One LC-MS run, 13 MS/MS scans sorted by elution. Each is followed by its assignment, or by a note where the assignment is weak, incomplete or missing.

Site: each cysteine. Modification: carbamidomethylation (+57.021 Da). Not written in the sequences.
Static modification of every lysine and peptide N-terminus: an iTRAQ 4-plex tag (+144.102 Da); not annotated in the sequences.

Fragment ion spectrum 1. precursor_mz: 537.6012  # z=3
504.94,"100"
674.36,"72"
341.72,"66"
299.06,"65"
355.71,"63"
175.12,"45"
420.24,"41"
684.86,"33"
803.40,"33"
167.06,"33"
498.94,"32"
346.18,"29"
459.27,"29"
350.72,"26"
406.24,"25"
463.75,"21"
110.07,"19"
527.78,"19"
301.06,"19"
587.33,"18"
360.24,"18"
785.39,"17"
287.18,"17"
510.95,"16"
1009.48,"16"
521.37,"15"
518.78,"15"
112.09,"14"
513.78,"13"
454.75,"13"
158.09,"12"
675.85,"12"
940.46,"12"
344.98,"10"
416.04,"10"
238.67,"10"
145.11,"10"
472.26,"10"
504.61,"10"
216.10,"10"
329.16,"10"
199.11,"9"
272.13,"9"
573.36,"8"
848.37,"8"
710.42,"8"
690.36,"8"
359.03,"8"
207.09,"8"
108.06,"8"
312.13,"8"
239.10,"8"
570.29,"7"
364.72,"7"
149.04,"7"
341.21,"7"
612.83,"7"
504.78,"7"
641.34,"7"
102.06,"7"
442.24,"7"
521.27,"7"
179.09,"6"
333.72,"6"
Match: SKS[Phospho]HESQLGNR, high, 90%; or S[Phospho]KSHESQLGNR, very low, 5%
Localization is not certain.
Marked peaks under the best match: 504.94 = p-H3PO4+++ | 674.36 = y6+ | 355.71 = b4-H3PO4++ | 175.12 = y1+ | 420.24 = b5-H3PO4++ | 803.40 = y7+ | 346.18 = y3+ | 459.27 = y4+ | 463.75 = b6-H3PO4++ | 110.07 = H immonium | 527.78 = b7-H3PO4++ | 587.33 = y5+ | 785.39 = y7-H2O+ | 287.18 = b3-H3PO4++ | 1009.48 = y9-H3PO4+ | 112.09 = R-NH3 immonium | 158.09 = y1-NH3+ | 940.46 = y8+ | 145.11 = intact tag | 216.10 = int. SQ | 329.16 = y3-NH3+ | 272.13 = y2-NH3+ | 573.36 = b3-H3PO4+ | 710.42 = b4-H3PO4+ | 612.83 = b9-H3PO4++ | 641.34 = y10-H3PO4++ | 102.06 = E immonium | 442.24 = y4-NH3+

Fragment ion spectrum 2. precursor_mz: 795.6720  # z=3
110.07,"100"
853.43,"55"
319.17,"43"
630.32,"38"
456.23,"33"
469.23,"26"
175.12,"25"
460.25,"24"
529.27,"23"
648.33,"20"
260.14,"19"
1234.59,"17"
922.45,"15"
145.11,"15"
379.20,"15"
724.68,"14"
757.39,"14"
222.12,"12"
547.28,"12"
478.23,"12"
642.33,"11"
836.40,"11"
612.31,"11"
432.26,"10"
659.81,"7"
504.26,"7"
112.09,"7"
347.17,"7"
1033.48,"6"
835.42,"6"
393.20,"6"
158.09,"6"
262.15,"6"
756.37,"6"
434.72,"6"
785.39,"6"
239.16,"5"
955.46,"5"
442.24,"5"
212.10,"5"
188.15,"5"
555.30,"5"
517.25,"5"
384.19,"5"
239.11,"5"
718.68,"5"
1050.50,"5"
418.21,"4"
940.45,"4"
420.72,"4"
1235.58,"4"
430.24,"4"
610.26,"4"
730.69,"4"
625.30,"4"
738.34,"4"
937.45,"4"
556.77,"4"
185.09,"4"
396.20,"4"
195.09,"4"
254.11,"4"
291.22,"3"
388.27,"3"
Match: DSLSTHT[Phospho]SPSQS[Phospho]PNSVHGSR, low, 55%; or DSLSTHTS[Phospho]PSQS[Phospho]PNSVHGSR, very low, 20%; or DSLSTHT[Phospho]SPS[Phospho]QSPNSVHGSR, very low, 15%; or DSLSTHTS[Phospho]PS[Phospho]QSPNSVHGSR, very low, 5%
Localization is not certain.
Marked peaks under the best match: 110.07 = H immonium | 853.43 = y8+ | 319.17 = y3+ | 630.32 = b5-H2O+ | 456.23 = y4+ | 175.12 = y1+ | 460.25 = b3+ | 529.27 = b4-H2O+ | 648.33 = b5+ | 260.14 = b1+ | 1234.59 = y12-H3PO4+ | 922.45 = y9-H3PO4+ | 145.11 = intact tag | 757.39 = a6+ | 547.28 = b4+ | 478.23 = b8-H3PO4++ | 642.33 = y6+ | 836.40 = y8-NH3+ | 432.26 = a3+ | 112.09 = R-NH3 immonium | 347.17 = b2+ | 835.42 = y8-H2O+ | 393.20 = b6++ | 158.09 = y1-NH3+ | 262.15 = y2+ | 756.37 = y7+ | 434.72 = b7-H3PO4++ | 785.39 = b6+ | 955.46 = b8-H3PO4+ | 442.24 = b3-H2O+ | 212.10 = int. PN | 555.30 = y5+ | 384.19 = b6-H2O++ | 239.11 = int. TH | 1050.50 = y10-H3PO4+ | 418.21 = y8-H2O++ | 610.26 = b10-H2O++ | 625.30 = y6-NH3+ | 185.09 = int. SP | 195.09 = int. HG

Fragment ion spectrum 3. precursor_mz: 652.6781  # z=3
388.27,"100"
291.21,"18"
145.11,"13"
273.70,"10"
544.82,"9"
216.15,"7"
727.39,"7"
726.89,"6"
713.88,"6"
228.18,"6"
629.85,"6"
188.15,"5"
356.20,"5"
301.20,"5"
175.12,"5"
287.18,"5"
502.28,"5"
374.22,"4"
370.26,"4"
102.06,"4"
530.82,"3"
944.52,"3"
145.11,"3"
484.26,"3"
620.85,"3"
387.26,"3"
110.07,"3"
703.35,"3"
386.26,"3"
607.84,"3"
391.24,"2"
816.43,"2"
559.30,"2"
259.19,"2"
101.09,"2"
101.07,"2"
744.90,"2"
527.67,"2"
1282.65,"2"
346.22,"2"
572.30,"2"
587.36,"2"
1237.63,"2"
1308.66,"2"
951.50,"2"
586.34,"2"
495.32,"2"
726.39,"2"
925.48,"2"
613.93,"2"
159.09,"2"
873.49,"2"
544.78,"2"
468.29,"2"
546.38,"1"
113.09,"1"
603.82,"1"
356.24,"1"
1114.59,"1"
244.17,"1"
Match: AASQGSGLKTS[Phospho]PDPK, low, 60%; or AASQGSGLKT[Phospho]SPDPK, low, 40%
Localization is not certain.
Marked peaks under the best match: 388.27 = y2+ | 291.21 = y1+ | 145.11 = intact tag | 544.82 = b9++ | 216.15 = b1+ | 629.85 = b11-H3PO4++ | 188.15 = a1+ | 356.20 = b3-H2O+ | 287.18 = b2+ | 502.28 = b4+ | 374.22 = b3+ | 370.26 = y2-H2O+ | 484.26 = b4-H2O+ | 703.35 = b7+ | 816.43 = b8+ | 559.30 = b5+ | 259.19 = a2+ | 101.07 = Q immonium | 346.22 = a3+ | 586.34 = b10-H2O++

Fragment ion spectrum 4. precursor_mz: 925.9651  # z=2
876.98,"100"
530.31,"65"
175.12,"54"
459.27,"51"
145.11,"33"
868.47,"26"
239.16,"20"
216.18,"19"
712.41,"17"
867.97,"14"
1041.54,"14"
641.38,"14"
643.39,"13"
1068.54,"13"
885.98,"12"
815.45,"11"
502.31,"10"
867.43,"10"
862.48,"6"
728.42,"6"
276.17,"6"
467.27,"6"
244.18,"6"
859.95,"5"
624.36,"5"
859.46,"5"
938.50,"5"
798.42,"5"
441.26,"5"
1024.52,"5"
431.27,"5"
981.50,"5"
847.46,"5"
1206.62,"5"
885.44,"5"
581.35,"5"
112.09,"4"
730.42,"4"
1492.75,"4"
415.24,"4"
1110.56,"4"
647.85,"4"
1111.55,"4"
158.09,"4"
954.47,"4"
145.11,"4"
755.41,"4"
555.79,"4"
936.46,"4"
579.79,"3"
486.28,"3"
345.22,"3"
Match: VTNAIS[Phospho]PESSPGVGRR, very high, 99%
Marked peaks: 876.98 = p-H3PO4++ | 530.31 = b4+ | 175.12 = y1+ | 459.27 = b3+ | 145.11 = intact tag | 216.18 = a1+ | 712.41 = b6-H3PO4+ | 1041.54 = y10+ | 641.38 = y6+ | 643.39 = b5+ | 815.45 = y8+ | 502.31 = a4+ | 728.42 = y7+ | 467.27 = int. PGVGR | 244.18 = b1+ | 624.36 = y6-NH3+ | 938.50 = b8-H3PO4+ | 798.42 = y8-NH3+ | 441.26 = b3-H2O+ | 1024.52 = y10-NH3+ | 431.27 = a3+ | 112.09 = R-NH3 immonium | 1110.56 = y11-H3PO4+ | 647.85 = y13-H3PO4++ | 158.09 = y1-NH3+ | 555.79 = y11-H3PO4++ | 345.22 = b2+

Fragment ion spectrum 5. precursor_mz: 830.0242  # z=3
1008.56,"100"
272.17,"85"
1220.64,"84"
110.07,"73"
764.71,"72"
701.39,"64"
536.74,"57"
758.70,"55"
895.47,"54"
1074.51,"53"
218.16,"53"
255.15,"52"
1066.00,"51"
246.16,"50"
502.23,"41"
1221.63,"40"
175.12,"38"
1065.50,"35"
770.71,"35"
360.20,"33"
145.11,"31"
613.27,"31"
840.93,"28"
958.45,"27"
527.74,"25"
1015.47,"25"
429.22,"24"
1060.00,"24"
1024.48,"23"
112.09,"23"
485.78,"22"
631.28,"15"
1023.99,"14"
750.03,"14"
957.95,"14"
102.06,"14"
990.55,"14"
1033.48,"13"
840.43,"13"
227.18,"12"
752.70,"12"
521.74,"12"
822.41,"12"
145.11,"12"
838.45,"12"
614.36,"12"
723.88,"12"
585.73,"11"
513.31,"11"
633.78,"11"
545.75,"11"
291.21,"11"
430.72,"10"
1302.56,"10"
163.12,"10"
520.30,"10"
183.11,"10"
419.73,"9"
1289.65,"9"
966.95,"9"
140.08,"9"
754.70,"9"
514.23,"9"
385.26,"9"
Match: TNS[Phospho]SDSERS[Phospho]PDLGHSTQIPR, low, 60%; or TNSS[Phospho]DSERS[Phospho]PDLGHSTQIPR, very low, 30%; or TNSSDS[Phospho]ERS[Phospho]PDLGHSTQIPR, very low, 5%
Localization is not certain.
Marked peaks under the best match: 1008.56 = y9+ | 272.17 = y2+ | 1220.64 = y11+ | 110.07 = H immonium | 701.39 = y6+ | 895.47 = y8+ | 218.16 = a1+ | 255.15 = y2-NH3+ | 246.16 = b1+ | 502.23 = b8-H3PO4++ | 175.12 = y1+ | 360.20 = b2+ | 145.11 = intact tag | 429.22 = b3-H3PO4+ | 112.09 = R-NH3 immonium | 631.28 = b5-H3PO4+ | 102.06 = E immonium | 990.55 = y9-H2O+ | 838.45 = y7+ | 614.36 = y5+ | 585.73 = b9-H3PO4++ | 513.31 = y4+ | 419.73 = y7++ | 1289.65 = y12-H3PO4+ | 385.26 = y3+

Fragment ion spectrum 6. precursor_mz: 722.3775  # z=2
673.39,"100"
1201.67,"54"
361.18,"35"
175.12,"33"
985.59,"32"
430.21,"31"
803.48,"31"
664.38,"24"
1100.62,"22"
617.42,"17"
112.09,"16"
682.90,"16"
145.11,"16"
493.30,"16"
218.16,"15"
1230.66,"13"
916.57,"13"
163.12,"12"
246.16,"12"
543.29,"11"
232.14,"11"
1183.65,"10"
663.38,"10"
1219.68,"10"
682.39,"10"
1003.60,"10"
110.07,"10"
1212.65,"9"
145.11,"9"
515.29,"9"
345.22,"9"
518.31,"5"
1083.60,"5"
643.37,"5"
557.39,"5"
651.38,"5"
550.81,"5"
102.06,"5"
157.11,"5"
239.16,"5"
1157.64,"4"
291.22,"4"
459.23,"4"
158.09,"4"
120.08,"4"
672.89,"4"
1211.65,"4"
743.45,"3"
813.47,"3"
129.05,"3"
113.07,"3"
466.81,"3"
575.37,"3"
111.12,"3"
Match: TDS[Phospho]IGEKLGR, very high, 99%
Marked peaks: 673.39 = p-H3PO4++ | 361.18 = b2+ | 175.12 = y1+ | 985.59 = y8-H3PO4+ | 430.21 = b3-H3PO4+ | 803.48 = y6+ | 1100.62 = y9-H3PO4+ | 617.42 = y4+ | 112.09 = R-NH3 immonium | 145.11 = intact tag | 493.30 = y8-H3PO4++ | 218.16 = a1+ | 916.57 = y7+ | 246.16 = b1+ | 543.29 = b4-H3PO4+ | 232.14 = y2+ | 345.22 = y3+ | 550.81 = y9-H3PO4++ | 102.06 = E immonium | 157.11 = y1-H2O+ | 158.09 = y1-NH3+

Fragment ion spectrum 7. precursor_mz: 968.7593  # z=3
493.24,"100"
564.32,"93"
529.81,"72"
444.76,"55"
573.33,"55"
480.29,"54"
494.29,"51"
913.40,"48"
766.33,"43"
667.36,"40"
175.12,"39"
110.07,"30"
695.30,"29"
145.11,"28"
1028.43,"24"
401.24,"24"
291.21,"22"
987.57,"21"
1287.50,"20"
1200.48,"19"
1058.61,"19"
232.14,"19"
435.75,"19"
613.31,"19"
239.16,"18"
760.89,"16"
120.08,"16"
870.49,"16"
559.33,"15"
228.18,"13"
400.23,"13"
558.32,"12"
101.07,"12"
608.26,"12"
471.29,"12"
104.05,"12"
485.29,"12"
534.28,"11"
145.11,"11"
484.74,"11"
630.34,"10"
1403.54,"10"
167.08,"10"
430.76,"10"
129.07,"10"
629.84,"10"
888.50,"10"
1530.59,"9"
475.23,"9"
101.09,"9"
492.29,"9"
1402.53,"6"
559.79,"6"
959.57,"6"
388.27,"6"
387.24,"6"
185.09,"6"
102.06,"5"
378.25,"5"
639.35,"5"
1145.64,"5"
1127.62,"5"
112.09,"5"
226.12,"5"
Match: SVS[Phospho]KESVASMGADSGDDFASDGSSSR, high, 90%
Marked peaks: 493.24 = y5+ | 529.81 = b8-H3PO4++ | 444.76 = b6-H3PO4++ | 573.33 = b9-H3PO4++ | 494.29 = b7-H3PO4++ | 913.40 = y9+ | 766.33 = y8+ | 667.36 = b11-H3PO4++ | 175.12 = y1+ | 695.30 = y7+ | 145.11 = intact tag | 1028.43 = y10+ | 401.24 = b5-H3PO4++ | 987.57 = b7-H3PO4+ | 1287.50 = y13+ | 1200.48 = y12+ | 1058.61 = b8-H3PO4+ | 232.14 = b1+ | 613.31 = b9-H2O++ | 120.08 = F immonium | 400.23 = b3-H3PO4+ | 101.07 = int. GA-CO | 608.26 = y6+ | 104.05 = M immonium | 534.28 = b7-H2O++ | 484.74 = b6-H2O++ | 1403.54 = y14+ isotope | 129.07 = int. GA | 888.50 = b6-H3PO4+ | 1530.59 = y16+ | 475.23 = y5-H2O+ | 1402.53 = y14+ | 102.06 = E immonium | 1145.64 = b9-H3PO4+ | 112.09 = R-NH3 immonium

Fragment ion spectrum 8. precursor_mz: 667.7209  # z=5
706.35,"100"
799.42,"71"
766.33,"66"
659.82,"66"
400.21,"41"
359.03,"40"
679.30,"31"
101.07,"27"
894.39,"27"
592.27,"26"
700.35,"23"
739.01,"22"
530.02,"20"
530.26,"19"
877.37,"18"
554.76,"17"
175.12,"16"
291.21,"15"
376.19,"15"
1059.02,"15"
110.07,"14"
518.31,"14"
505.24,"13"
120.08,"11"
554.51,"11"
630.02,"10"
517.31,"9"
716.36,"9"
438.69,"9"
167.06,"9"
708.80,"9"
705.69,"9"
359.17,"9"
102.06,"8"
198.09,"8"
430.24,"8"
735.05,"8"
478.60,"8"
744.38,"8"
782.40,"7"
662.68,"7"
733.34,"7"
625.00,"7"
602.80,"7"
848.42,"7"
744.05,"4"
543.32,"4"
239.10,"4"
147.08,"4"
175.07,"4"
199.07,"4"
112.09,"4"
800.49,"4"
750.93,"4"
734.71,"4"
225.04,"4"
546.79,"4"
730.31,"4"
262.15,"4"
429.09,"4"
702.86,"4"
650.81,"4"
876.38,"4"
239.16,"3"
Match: QRPSADHRKS[Phospho]YEFEDLLQSSSENSR, high, 85%; or other, very low, 15%
Marked peaks: 799.42 = b6+ | 766.33 = y7+ | 400.21 = b6++ | 679.30 = y6+ | 101.07 = Q immonium | 894.39 = y8+ | 592.27 = y5+ | 739.01 = b15+++ | 877.37 = y8-NH3+ | 175.12 = y1+ | 376.19 = y3+ | 1059.02 = b15-H3PO4++ | 110.07 = H immonium | 505.24 = y4+ | 120.08 = F immonium | 438.69 = y8-H2O++ | 359.17 = y3-NH3+ | 102.06 = E immonium | 147.08 = int. SS-CO | 175.07 = int. SS | 112.09 = R-NH3 immonium | 546.79 = b8++ | 262.15 = y2+ | 876.38 = y8-H2O+

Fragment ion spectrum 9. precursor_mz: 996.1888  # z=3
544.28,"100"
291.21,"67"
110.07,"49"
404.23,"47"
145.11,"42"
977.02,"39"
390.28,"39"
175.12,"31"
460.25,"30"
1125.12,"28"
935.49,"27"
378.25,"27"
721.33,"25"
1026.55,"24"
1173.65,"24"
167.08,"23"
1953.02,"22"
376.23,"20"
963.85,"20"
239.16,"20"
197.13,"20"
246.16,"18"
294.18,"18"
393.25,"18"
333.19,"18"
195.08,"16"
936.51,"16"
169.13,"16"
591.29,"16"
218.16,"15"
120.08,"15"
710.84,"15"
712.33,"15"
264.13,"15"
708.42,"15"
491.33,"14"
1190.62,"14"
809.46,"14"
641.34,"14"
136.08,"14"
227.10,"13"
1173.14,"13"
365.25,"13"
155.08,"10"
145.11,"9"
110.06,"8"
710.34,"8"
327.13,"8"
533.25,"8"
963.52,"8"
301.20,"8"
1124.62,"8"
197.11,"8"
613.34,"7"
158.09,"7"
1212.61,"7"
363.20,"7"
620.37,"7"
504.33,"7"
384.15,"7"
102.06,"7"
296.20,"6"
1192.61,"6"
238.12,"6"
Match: TSAAS[Phospho]PPVVPSAEQPRPIVEEELSK, high, 90%
Marked peaks: 544.28 = b5-H3PO4+ | 291.21 = y1+ | 404.23 = b3+ | 145.11 = intact tag | 977.02 = y16++ | 378.25 = y2+ | 1026.55 = y17++ | 1173.65 = y20++ isotope | 1953.02 = y16+ | 376.23 = a3+ | 963.85 = p-H3PO4+++ isotope | 246.16 = b1+ | 294.18 = int. PPV | 393.25 = int. PPVV | 333.19 = b2+ | 218.16 = a1+ | 491.33 = y3+ | 641.34 = b6-H3PO4+ | 1173.14 = y20++ | 963.52 = p-H3PO4+++ | 1124.62 = y19++ | 620.37 = y4+ | 102.06 = E immonium | 296.20 = int. PVV

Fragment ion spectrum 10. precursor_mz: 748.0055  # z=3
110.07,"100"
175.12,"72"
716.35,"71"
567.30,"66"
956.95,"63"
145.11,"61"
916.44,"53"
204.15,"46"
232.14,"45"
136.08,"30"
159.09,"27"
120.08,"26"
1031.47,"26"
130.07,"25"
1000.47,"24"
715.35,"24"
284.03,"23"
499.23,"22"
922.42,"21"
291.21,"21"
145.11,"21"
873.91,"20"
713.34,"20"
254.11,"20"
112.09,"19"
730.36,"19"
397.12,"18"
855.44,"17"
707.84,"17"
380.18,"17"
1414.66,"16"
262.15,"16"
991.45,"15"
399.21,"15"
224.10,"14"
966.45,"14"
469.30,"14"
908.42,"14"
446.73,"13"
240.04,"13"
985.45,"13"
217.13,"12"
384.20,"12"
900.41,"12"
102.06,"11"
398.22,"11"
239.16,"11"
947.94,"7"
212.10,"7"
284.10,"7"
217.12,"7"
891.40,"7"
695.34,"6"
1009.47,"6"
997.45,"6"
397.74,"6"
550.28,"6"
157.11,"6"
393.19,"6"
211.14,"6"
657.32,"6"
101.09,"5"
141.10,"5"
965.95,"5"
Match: SPS[Phospho]WEPFRDWYPAHSR, very high, 98%
Marked peaks: 110.07 = H immonium | 175.12 = y1+ | 716.35 = y11++ | 567.30 = y5+ | 956.95 = y15-H3PO4++ | 145.11 = intact tag | 916.44 = y7+ | 204.15 = a1+ | 232.14 = b1+ | 136.08 = Y immonium | 159.09 = W immonium | 120.08 = F immonium | 1031.47 = y8+ | 715.35 = p-H3PO4+++ | 873.91 = y13++ | 713.34 = b5-H3PO4+ | 112.09 = R-NH3 immonium | 730.36 = y6+ | 707.84 = b10-H3PO4++ | 1414.66 = b10-H3PO4+ | 262.15 = y2+ | 399.21 = y3+ | 908.42 = y14-H3PO4++ | 985.45 = b15-H3PO4++ | 102.06 = E immonium | 398.22 = b3-H3PO4+ | 550.28 = y5-NH3+ | 157.11 = y1-H2O+ | 393.19 = int. PAHS

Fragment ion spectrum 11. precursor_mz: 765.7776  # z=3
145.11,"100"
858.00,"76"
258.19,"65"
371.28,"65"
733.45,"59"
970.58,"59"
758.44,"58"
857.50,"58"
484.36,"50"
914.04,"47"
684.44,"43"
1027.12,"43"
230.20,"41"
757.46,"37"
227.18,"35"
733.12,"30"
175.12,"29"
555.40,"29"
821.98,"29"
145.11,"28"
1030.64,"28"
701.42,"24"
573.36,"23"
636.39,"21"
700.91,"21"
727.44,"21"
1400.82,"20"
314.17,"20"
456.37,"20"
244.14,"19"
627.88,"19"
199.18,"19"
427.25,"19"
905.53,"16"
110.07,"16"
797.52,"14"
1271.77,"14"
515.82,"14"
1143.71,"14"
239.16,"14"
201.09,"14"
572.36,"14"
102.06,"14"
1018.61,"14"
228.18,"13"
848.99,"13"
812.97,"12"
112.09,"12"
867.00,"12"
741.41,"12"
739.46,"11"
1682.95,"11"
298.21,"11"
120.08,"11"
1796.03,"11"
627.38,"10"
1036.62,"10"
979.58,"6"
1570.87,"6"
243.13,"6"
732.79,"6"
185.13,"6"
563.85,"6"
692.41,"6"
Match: ILLAELEQLKGQGKS[Phospho]R, very high, 99%
Marked peaks: 145.11 = intact tag | 858.00 = y13-H3PO4++ isotope | 258.19 = b1+ | 371.28 = b2+ | 733.45 = p-H3PO4+++ isotope | 970.58 = y15-H3PO4++ | 758.44 = y6-H3PO4+ | 857.50 = y13-H3PO4++ | 484.36 = b3+ | 914.04 = y14-H3PO4++ | 684.44 = b5+ | 230.20 = a1+ | 757.46 = y11-H3PO4++ | 227.18 = int. LL | 733.12 = p-H3PO4+++ | 175.12 = y1+ | 555.40 = b4+ | 821.98 = y12-H3PO4++ | 1030.64 = y7-H3PO4+ | 701.42 = y5-H3PO4+ | 573.36 = y4-H3PO4+ | 636.39 = y9-H3PO4++ | 700.91 = y10-H3PO4++ | 1400.82 = y10-H3PO4+ | 314.17 = int. LAE | 456.37 = a3+ | 244.14 = y2-H3PO4+ | 199.18 = int. LL-CO | 427.25 = int. LLAE | 797.52 = b6+ | 1271.77 = y9-H3PO4+ | 515.82 = y7-H3PO4++ | 201.09 = int. AE | 572.36 = y8-H3PO4++ | 102.06 = E immonium | 112.09 = R-NH3 immonium | 298.21 = int. LLA | 1036.62 = b8-H2O+ | 243.13 = int. EL | 185.13 = int. LA

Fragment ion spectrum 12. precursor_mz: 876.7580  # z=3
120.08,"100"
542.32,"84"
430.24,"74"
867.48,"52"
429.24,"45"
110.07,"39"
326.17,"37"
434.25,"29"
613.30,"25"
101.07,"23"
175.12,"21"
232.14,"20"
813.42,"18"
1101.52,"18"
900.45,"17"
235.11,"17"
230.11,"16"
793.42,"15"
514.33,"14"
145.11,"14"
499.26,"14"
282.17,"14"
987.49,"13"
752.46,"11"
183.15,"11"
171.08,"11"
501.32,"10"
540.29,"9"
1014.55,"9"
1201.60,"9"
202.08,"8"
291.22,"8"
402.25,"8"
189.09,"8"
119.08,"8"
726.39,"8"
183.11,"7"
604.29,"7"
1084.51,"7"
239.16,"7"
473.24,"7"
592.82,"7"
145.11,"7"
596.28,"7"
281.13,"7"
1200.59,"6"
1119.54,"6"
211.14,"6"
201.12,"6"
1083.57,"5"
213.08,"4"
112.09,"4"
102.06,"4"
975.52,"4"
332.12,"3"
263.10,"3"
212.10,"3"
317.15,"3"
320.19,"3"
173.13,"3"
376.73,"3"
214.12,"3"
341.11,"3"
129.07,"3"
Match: HFLPLDFSTQVNSSSLNS[Phospho]PTGR, very high, 99%
Marked peaks: 120.08 = F immonium | 542.32 = b3+ | 430.24 = y4+ | 867.48 = b6+ | 429.24 = b2+ | 110.07 = H immonium | 326.17 = int. PLD | 434.25 = b6++ | 613.30 = y6-H3PO4+ | 101.07 = Q immonium | 175.12 = y1+ | 232.14 = y2+ | 813.42 = y8-H3PO4+ | 1101.52 = y11-H3PO4+ | 900.45 = y9-H3PO4+ | 235.11 = int. FS | 230.11 = int. TQ | 514.33 = a3+ | 145.11 = intact tag | 499.26 = y5-H3PO4+ | 282.17 = b1+ | 987.49 = y10-H3PO4+ | 752.46 = b5+ | 183.15 = int. LP-CO | 171.08 = int. ST-H2O | 1014.55 = b7+ | 1201.60 = y12-H3PO4+ isotope | 202.08 = int. NS | 189.09 = int. ST | 726.39 = y7-H3PO4+ | 183.11 = int. SL-H2O | 473.24 = int. PLDF | 592.82 = b9-H2O++ | 1200.59 = y12-H3PO4+ | 211.14 = int. LP | 201.12 = int. SL | 1083.57 = b8-H2O+ | 112.09 = R-NH3 immonium | 263.10 = int. DF | 212.10 = int. TQ-H2O | 317.15 = int. STQ | 320.19 = b4++ | 173.13 = int. SL-CO | 376.73 = b5++ | 214.12 = int. VN

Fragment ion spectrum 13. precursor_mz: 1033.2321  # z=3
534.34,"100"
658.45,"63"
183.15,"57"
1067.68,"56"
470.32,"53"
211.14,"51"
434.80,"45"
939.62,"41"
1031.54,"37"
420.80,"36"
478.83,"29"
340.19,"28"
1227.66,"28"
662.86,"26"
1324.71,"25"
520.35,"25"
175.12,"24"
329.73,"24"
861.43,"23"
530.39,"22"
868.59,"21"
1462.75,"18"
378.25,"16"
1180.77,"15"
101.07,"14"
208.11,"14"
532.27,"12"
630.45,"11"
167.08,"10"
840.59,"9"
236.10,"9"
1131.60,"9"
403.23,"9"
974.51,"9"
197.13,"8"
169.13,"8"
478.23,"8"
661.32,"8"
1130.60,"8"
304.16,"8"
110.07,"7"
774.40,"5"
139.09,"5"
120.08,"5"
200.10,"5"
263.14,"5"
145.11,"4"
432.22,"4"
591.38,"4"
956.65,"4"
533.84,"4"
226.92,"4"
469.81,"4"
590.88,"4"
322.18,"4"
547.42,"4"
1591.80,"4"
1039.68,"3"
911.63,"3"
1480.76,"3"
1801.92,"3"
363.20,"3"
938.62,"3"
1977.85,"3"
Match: LKQPIAQIPLESS[Phospho]PPVGLSIEEVER, moderate, 75%; or LKQPIAQIPLES[Phospho]SPPVGLSIEEVER, very low, 20%
Localization is not certain.
Marked peaks under the best match: 534.34 = b7++ | 658.45 = b3+ | 183.15 = int. PI-CO | 1067.68 = b7+ | 470.32 = b6++ | 211.14 = int. PI | 434.80 = b5++ | 939.62 = b6+ | 1031.54 = y9+ | 340.19 = int. PLE | 1227.66 = y11+ | 662.86 = y12++ | 1324.71 = y12+ | 175.12 = y1+ | 329.73 = b3++ | 861.43 = y7+ | 530.39 = b2+ | 868.59 = b5+ | 378.25 = b4++ | 1180.77 = b8+ | 101.07 = Q immonium | 532.27 = y4+ | 630.45 = a3+ | 840.59 = a5+ | 1131.60 = y10+ isotope | 403.23 = y3+ | 974.51 = y8+ | 197.13 = int. PV | 169.13 = int. PV-CO | 661.32 = y5+ | 1130.60 = y10+ | 304.16 = y2+ | 774.40 = y6+ | 200.10 = int. AQ | 145.11 = intact tag | 591.38 = b8++ isotope | 590.88 = b8++ | 322.18 = int. PLE-H2O | 1039.68 = a7+ | 911.63 = a6+ | 1480.76 = y14-H3PO4+

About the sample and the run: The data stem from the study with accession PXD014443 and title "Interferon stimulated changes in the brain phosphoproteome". Derived from Mus musculus. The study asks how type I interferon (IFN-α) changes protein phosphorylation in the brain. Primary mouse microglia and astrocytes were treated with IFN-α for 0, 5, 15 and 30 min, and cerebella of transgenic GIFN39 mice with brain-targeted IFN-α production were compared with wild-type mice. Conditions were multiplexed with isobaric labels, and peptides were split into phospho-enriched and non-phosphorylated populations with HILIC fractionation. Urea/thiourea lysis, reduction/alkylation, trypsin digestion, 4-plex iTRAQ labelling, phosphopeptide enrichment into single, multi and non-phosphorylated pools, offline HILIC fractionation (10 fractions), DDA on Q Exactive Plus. Sample details: material: primary astrocytes; extract: singly phosphorylated peptides; fraction: 2. Proteins were digested with trypsin.